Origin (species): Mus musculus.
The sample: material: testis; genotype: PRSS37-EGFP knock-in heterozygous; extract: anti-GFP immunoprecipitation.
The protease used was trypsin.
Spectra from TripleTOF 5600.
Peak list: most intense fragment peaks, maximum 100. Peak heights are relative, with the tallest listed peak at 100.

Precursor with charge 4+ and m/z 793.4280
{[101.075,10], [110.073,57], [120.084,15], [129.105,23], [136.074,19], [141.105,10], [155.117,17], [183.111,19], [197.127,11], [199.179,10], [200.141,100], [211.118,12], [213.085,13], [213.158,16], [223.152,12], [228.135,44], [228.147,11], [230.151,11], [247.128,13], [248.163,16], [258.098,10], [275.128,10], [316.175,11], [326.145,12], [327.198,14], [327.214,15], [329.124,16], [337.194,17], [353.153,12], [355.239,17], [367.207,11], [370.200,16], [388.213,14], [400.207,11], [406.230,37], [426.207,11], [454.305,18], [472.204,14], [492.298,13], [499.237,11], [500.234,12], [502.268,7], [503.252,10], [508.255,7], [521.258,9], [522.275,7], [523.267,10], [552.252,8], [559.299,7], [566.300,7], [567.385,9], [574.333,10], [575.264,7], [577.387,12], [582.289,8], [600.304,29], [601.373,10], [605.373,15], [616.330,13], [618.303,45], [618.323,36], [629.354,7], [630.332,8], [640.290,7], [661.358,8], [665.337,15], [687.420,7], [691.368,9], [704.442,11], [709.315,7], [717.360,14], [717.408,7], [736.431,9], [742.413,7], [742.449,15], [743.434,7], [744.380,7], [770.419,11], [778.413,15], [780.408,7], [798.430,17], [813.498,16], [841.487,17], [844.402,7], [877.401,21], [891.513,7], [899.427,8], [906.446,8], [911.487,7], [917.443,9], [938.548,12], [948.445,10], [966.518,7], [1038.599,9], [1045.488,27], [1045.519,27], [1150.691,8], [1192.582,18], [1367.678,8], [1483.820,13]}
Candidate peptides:
- NIVLIQLHHPVIYSTHIFPAC[+57.0215]VPDGTTK 90%
Calculated mass: 3169.6747 Da
Precursor mass error: +2.6 ppm
Matched intensity: 38%
Bonds covered: 10 of 27
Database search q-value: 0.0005
Taxon: Mus musculus
Measured neutral mass: 3169.683 Da
Order not shown by the fragments: N1-I2, L4-I17, C21-V22, G25-T26, T27-K28
Interpreted peaks: 110.07 (immonium H), 136.07 (immonium Y), 200.14 (a2+), 228.14 (b2+), 230.15 (y2-H2O+), 248.16 (y2+), 326.15 (internal STH), 327.20 (b3+), 388.21 (y4-H2O+), 406.23 (y4+), 454.31 (internal VLIQ), 472.20 (internal PDGTT), 503.25 (y5-H2O+), 521.26 (y5+), 574.33 (b10-H2O++), 600.30 (y6-H2O+), 618.30 (y6+), 661.36 (internal PVIYST), 877.40 (y8+), 948.45 (y9+), 1045.49 (y10+), 1192.58 (y11+)